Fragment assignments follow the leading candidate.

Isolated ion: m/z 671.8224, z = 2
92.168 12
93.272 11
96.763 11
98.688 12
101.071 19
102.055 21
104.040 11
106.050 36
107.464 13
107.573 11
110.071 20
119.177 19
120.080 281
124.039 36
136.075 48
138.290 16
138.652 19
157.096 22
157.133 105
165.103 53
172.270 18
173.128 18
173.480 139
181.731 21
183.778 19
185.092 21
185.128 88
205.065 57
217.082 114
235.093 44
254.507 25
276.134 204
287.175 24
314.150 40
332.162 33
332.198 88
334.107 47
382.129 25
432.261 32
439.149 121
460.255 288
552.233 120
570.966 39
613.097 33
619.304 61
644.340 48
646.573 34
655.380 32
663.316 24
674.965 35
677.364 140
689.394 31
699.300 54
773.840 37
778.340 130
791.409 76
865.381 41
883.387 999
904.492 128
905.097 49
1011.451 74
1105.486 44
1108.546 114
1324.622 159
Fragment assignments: 101.071 is immonium Q; 102.055 is immonium E; 106.050 is y1; 120.080 is immonium F; 157.096 is int. PS-CO; 157.133 is a2; 185.092 is int. PS; 185.128 is b2; 205.065 is int. GM[Oxidation]; 217.082 is y2-H2O; 235.093 is y2; 276.134 is int. FQ; 314.150 is int. PSF-H2O; 332.162 is int. PSF; 332.198 is b3; 334.107 is int. GM[Oxidation]E; 382.129 is y3; 432.261 is a4; 439.149 is y4; 460.255 is b4; 552.233 is y5; 644.340 is b6; 699.300 is y6; 791.409 is b7; 865.381 is y8-H2O; 883.387 is y8; 904.492 is b8; 1011.451 is y9; 1108.546 is b10
Proposed sequence: ALFQPSFLGM[Oxidation]ES 0.99
PTMs: oxidation on M10
Monoisotopic mass: 1341.6275 Da
Precursor error: +2.1 ppm
Explained intensity: 70%
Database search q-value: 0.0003
Order not shown by the fragments: A1-L2, P5-S6

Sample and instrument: Organism: Homo sapiens. The sample: run type: fraction series; strain: SK-N-MC expressing HLA-A*02:01; material: cells; health: Ewing sarcoma; treatment: untreated; extract: HLA class I peptides (bb7.2 immunoprecipitation); fraction: 6. Digestion: none; peptides measured without protease treatment. Note that the instrument was Orbitrap Fusion.